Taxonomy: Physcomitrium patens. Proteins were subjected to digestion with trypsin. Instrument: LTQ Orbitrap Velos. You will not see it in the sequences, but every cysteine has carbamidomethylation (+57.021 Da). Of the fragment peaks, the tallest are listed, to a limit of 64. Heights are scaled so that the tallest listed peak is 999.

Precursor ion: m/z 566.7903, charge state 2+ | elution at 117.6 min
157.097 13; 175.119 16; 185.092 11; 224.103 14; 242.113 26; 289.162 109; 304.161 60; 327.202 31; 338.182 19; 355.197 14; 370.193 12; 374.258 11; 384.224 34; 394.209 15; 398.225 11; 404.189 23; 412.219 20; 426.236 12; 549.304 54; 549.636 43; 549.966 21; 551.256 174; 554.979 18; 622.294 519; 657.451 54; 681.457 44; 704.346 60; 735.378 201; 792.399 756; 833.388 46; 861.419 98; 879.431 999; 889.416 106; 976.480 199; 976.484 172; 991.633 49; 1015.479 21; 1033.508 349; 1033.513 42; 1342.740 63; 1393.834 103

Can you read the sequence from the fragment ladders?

The 2+ precursor at m/z 566.7903 corresponds to a neutral mass of 1131.566 Da.

Take water plus a proton (19.018) as the start and read the y series from the C-terminus:
y1 175.119: +156.101 = R
y2 289.162: +114.043 = N
y3 404.189: +115.027 = D
y4 551.256: +147.067 = F
y5 622.294: +71.038 = A
y6 735.378: +113.084 = L/I
y7 792.399: +57.021 = G
y8 879.431: +87.032 = S
y9 976.484: +97.053 = P
y10 1033.508: +57.024 = G
Difference between MH+ and the last y ion: 99.07 = V

The matching peptide is VGPSGLAFDNR; 1131.567 Da is its calculated mass. Caveat: nothing in these steps tells L from I.

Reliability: very high, 99%
Ion assignments: 879.431 = y8, 792.399 = y7, 622.294 = y5, 1033.508 = y10, 735.378 = y6, 551.256 = y4, 976.484 = y9, 289.162 = y2, 861.419 = y8-H2O, 242.113 = GPS internal, 404.189 = y3, 175.119 = y1, 355.197 = PSGL internal, 224.103 = GPS-H2O internal, 157.097 = b2, 426.236 = PSGLA internal, 185.092 = PS internal